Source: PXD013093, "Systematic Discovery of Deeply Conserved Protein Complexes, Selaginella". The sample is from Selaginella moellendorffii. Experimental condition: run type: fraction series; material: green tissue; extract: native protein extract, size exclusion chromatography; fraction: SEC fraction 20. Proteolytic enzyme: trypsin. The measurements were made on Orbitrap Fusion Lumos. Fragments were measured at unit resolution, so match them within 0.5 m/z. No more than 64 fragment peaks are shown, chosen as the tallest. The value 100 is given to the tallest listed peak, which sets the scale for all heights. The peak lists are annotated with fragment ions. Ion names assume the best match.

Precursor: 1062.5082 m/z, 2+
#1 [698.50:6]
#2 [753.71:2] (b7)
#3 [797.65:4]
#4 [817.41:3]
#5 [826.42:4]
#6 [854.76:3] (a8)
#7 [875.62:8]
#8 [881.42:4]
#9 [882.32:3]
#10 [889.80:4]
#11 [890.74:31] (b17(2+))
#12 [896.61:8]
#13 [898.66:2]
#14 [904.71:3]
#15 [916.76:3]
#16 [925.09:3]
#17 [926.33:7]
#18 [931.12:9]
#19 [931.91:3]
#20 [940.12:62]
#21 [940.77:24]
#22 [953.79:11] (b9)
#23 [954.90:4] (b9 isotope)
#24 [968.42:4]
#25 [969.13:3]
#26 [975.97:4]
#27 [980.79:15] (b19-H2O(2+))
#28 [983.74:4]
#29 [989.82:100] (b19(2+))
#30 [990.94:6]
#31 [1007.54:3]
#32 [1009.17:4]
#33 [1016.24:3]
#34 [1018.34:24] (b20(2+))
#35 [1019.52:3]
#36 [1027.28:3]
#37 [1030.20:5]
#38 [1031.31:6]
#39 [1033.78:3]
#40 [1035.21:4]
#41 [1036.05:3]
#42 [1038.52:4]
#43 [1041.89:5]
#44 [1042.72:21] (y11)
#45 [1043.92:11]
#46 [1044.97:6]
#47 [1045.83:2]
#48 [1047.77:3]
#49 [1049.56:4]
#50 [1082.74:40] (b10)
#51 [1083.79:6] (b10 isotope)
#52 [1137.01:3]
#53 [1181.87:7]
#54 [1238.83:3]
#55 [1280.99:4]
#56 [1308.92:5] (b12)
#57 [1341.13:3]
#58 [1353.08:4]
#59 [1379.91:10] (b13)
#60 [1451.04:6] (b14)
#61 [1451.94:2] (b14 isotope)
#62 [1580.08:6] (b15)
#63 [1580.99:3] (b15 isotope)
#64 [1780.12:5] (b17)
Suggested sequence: VERPVGDEAEPEAAEAEVVGA
Match probability: 99%
Modified residues: none; Monoisotopic mass: 2123.0019 Da; Precursor error: -0.0 ppm; Share of listed intensity explained: 51%; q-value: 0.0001; Protein: Small ribosomal subunit protein eS1 (SELMODRAFT_160008, D8SVC4); Residues the ladder does not order: V1-D7, E8-A9, P11-E12, A16-E17